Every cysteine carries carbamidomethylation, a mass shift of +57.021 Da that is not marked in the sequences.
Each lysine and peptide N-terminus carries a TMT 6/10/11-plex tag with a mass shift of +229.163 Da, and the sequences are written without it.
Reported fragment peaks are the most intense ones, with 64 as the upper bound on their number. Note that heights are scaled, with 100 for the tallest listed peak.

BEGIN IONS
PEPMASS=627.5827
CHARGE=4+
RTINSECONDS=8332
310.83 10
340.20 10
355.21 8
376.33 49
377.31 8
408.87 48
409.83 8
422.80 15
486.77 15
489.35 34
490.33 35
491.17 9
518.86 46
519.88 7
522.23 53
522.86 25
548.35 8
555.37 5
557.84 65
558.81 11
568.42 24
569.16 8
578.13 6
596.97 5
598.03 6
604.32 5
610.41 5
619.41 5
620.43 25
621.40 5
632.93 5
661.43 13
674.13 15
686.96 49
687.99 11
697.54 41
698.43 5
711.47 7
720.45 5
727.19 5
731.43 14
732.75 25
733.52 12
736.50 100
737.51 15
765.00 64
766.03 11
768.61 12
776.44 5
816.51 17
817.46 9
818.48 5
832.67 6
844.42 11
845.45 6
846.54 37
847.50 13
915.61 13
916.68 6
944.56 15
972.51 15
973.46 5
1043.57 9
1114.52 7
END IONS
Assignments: y1 at 376.33; y2 at 489.35; y3 at 620.43; y3^2+ at 310.83; y5 at 816.51; y5^2+ at 408.87; y6^2+ at 490.33; y7^2+ at 518.86; y8^2+ at 568.42; y9^2+ at 632.93; y10^2+ at 697.54; y12^2+ at 768.61; y13^2+ at 832.67; b5 at 731.43; b6 at 844.42; b7 at 972.51; b7^2+ at 486.77; b8 at 1043.57; b9 at 1114.52; b9^2+ at 557.84; b11^2+ at 686.96; b12^2+ at 736.50; b13^2+ at 765.00; b14^2+ at 846.54; b16^2+ or a7 at 944.56; y1 M+1 at 377.31; y3 M+1 at 621.40; y5 M+1 at 817.46; b6 M+1 at 845.45; b7 M+1 at 973.46
ID: DVDDGLQAAEEVGYPVMIK [0.99]
PTMs: only the fixed ones; Molecular formula: C105[13C]8H181N23[15N]2O36S; Calculated monoisotopic mass: 2506.3031 Da; Precursor mass error: -0.6 ppm; Explained intensity: 68%; From protein: Acetyl-CoA carboxylase 1 (ACACA, Q13085); Protein positions: 293-311; Residues the ladder does not order: D1-G5, P15-V16

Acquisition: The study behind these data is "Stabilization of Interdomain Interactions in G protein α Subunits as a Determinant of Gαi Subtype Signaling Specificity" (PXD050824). The sample was sourced from Homo sapiens. Digestion protease: trypsin. The instrument in this experiment was Orbitrap Fusion; ions were fragmented by CID. Fragments were measured at unit resolution, so match them within 0.5 m/z.